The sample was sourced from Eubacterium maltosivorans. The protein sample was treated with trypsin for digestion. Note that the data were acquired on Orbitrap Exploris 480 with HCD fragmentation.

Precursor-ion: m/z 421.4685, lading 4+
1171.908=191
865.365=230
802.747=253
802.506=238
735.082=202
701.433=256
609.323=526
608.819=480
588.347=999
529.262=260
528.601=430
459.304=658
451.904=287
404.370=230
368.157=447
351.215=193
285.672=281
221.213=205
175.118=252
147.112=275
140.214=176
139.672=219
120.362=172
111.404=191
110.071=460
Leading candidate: VTEHPEGMTIEGVKR
Probability: 99%
Modifications: none
Elemental formula: C71H119N21O24S
Calculated monoisotopic mass: 1681.8458 Da
Backbone bonds with an ion: 7 of 14
Protein: 3-phosphoshikimate 1-carboxyvinyltransferase (aroA, A0A4P9CBH4)
Protein positions: 357-371
Organism: Eubacterium maltosivorans
Order not shown by the fragments: T2-E3, P5-T9, G12-K14
Fragment matches: 175.118 [y1] | 459.304 [y4] | 588.347 [y5] | 701.433 [y6] | 351.215 [y6^2+] | 608.819 [y11^2+] | 451.904 [y12^3+] | 528.601 [y14^3+] | 285.672 [y5-18^2+] | 368.157 [TEH internal] | 110.071 [imm. H] | 609.323 [y11^2+ M+1]